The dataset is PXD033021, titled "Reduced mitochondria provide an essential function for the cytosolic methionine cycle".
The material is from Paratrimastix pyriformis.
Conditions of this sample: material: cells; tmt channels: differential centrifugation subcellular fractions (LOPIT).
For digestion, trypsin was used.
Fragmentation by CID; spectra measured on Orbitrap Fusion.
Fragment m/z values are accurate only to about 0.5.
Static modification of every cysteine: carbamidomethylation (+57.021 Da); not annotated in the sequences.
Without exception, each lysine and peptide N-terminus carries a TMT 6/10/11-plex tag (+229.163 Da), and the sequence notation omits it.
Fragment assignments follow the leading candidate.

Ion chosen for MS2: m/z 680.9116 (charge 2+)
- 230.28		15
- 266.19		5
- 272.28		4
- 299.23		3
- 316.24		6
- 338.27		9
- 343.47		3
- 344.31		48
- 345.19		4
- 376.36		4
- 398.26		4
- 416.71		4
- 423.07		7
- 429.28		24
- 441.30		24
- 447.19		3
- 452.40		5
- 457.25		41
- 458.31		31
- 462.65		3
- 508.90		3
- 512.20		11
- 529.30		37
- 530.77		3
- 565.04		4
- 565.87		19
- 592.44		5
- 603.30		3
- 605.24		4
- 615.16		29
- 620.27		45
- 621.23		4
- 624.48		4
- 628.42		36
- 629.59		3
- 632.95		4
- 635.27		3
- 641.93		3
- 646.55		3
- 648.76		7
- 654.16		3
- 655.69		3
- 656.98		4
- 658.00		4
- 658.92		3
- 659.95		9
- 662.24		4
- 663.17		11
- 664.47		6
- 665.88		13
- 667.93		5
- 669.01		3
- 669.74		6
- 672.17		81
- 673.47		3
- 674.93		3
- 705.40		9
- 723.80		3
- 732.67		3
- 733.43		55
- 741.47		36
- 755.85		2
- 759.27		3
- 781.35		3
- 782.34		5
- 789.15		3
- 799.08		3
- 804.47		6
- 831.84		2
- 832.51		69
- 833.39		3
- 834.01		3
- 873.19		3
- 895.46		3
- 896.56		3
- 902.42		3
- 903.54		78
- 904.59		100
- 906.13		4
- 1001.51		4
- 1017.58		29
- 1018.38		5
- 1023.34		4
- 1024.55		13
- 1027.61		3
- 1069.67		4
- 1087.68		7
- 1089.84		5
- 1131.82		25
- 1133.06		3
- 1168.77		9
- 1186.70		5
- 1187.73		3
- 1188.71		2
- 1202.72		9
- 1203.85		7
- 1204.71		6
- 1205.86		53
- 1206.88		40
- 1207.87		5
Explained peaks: y8 = 904.59, prec-H2O^2 = 672.17, b6 = 903.54, b5 = 832.51, b4 = 733.43, b1 = 344.31, b3 = 620.27, b2 = 457.25, y5 = 529.30, y6 = 628.42, y7 = 741.47, y4 = 458.31, y9 = 1017.58, a2 = 429.28, y4-NH3 = 441.30, y5-NH3 = 512.20, b9-H2O = 1168.77, a4 = 705.40, b8 = 1087.68, a1 = 316.24, a5 = 804.47, b9 = 1186.70, a3 = 592.44, y9 13C = 1018.38, b3 13C = 621.23, b8-H2O = 1069.67, b5 13C = 833.39, b9 13C = 1187.73, b3-NH3 = 603.30, y6 13C = 629.59
Rank 1: NIYLVAPSVR
ID confidence: confident
Not ruled out: none
PTMs: only the fixed ones; Molecular formula: C60[13C]4H106N15[15N]O16; Error: +0.7 ppm; Source protein: S-adenosyl-L-methionine-dependent methyltransferases superfamily protein (PAPYR_4433, A0ABQ8UN05); Protein positions: 709-718; Cleavage: one end was not made by the enzyme